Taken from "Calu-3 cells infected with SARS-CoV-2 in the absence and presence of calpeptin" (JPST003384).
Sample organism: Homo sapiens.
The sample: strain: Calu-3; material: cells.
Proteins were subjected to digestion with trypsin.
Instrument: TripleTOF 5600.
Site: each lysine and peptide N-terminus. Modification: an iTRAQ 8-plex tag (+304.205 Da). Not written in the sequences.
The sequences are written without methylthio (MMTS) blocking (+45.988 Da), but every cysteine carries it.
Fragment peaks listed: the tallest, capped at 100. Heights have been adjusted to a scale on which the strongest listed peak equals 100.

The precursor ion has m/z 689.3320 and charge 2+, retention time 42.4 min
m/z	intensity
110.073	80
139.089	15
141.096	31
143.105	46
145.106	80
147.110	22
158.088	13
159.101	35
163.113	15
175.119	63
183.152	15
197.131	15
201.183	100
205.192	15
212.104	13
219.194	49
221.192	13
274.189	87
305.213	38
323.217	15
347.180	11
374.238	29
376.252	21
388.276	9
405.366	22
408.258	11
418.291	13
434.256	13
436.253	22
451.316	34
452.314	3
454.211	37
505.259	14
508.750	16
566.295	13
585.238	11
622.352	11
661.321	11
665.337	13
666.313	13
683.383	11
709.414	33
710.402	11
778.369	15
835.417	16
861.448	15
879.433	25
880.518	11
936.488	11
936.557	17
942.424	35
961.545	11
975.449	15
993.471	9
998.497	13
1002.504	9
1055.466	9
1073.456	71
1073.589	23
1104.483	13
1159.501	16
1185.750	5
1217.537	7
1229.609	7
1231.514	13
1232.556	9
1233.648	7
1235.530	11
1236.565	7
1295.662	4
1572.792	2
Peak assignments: 175.119 y1 | 274.189 y2 | 305.213 cleaved tag | 408.258 a1 | 436.253 b1 | 566.295 y4 | 942.424 y7 | 975.449 b5 | 1104.483 b6
Putative IDs:
#1 MCLNYEVR (firm)
Modifications: only the fixed ones
Monoisotopic mass: 1376.6558 Da
Mass error: -4.6 ppm
Explained intensity: 19%
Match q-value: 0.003
Precursor neutral mass: 1376.649 Da